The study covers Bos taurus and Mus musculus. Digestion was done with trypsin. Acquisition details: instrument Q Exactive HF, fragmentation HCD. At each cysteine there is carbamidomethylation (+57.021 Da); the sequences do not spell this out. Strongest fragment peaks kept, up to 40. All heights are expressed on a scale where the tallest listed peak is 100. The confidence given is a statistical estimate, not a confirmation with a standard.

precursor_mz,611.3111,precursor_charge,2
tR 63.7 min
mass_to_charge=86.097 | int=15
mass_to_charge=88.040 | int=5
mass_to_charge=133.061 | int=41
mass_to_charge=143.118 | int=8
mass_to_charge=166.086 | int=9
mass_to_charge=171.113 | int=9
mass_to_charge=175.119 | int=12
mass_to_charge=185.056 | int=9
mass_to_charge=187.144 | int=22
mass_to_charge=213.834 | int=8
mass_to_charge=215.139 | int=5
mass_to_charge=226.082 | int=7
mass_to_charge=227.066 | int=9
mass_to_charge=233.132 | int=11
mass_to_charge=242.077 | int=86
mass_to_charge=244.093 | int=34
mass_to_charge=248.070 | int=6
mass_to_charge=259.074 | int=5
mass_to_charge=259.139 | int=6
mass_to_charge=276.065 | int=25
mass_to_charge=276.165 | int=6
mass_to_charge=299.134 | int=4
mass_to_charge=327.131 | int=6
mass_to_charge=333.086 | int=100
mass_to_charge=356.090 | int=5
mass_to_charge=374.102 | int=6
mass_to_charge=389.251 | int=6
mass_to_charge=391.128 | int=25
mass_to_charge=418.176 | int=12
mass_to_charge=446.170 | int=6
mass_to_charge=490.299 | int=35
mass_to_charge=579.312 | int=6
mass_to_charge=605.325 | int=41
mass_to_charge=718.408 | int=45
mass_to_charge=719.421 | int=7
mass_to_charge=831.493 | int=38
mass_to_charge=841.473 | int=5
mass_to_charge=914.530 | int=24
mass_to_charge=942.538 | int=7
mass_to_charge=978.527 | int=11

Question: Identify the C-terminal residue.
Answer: Arginine (R)

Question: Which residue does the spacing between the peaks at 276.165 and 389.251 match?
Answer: The separation is 113.086, consistent with leucine or isoleucine (L/I) at residue mass 113.084.

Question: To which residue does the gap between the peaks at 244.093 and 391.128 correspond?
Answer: With a residue mass of 147.035, methionine (M) with oxidation matches the gap of 147.035.

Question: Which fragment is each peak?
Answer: [(175.119, "y1"), (276.165, "y2"), (389.251, "y3"), (490.299, "y4"), (605.325, "y5"), (718.408, "y6"), (831.493, "y7"), (978.527, "y8"), (244.093, "b2"), (391.128, "b3"), (259.139, "y2-17"), (914.530, "y8-64"), (226.082, "b2-18"), (227.066, "b2-17"), (327.131, "b3-64"), (374.102, "b3-17"), (88.040, "a1"), (579.312, "precursor-64^2"), (187.144, "internal TL-28"), (215.139, "internal TL"), (86.097, "imm L/I")]

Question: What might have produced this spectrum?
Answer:
1) DQM[Oxidation]LLDTLTR (confidence 0.99)

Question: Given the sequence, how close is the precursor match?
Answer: Error in ppm: +0.5 (calculated m/z 611.3108).